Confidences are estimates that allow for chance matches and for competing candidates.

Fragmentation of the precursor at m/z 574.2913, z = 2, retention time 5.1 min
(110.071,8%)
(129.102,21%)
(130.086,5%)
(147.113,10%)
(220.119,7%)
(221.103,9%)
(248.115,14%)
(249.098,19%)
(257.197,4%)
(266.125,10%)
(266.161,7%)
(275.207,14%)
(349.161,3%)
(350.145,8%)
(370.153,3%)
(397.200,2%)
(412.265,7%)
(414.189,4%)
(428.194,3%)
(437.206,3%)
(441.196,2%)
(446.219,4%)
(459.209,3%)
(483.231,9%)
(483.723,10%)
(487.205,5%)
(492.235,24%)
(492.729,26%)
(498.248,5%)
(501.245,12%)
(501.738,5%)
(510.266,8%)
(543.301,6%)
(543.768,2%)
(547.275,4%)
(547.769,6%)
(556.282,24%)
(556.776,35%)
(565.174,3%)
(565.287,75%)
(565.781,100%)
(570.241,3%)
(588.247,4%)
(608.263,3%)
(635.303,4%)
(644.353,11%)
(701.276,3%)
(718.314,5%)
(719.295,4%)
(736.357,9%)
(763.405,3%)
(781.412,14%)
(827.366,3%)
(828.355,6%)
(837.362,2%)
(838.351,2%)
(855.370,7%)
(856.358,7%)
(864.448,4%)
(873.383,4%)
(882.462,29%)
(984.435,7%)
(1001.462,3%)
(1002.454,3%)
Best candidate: QHTHTMHKK
ID confidence: high
Runners-up: none
Error: -3.1 ppm | Cleavages seen: 8 of 8 | Precursor neutral mass: 1146.568 Da
Peak labels: 110.07 is imm H, 129.10 is y1-H2O, 130.09 is y1-NH3, 147.11 is y1, 248.12 is b2-H2O, 249.10 is b2-NH3, 257.20 is y2-H2O, 266.13 is b2, 266.16 is HK internal, 275.21 is y2, 349.16 is b3-H2O, 350.15 is b3-NH3, 370.15 is HTM internal, 397.20 is MHK internal, 412.27 is y3, 428.19 is b7-H2O^2, 487.21 is b4-NH3, 492.24 is b8-H2O^2, 492.73 is b8-NH3^2, 498.25 is TMHK internal, 501.25 is b8^2, 510.27 is y8^2, 543.30 is y4, 565.29 is precursor-H2O^2, 565.78 is precursor-NH3^2, 588.25 is b5-NH3, 644.35 is y5, 718.31 is b6-H2O, 719.30 is b6-NH3, 763.41 is y6-H2O, 781.41 is y6, 855.37 is b7-H2O, 856.36 is b7-NH3, 864.45 is y7-H2O, 873.38 is b7, 882.46 is y7, 984.44 is b8-NH3, 1001.46 is b8

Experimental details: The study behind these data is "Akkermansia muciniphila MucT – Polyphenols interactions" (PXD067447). The sample analysed here came from Akkermansia muciniphila ATCC BAA-835. Sample conditions: strain: MucT (ATCC BAA-835); material: cells; medium: basal medium; treatment: vehicle control; time: 21 h. Protein cleavage by trypsin. Measured on Orbitrap Exploris 480 (HCD).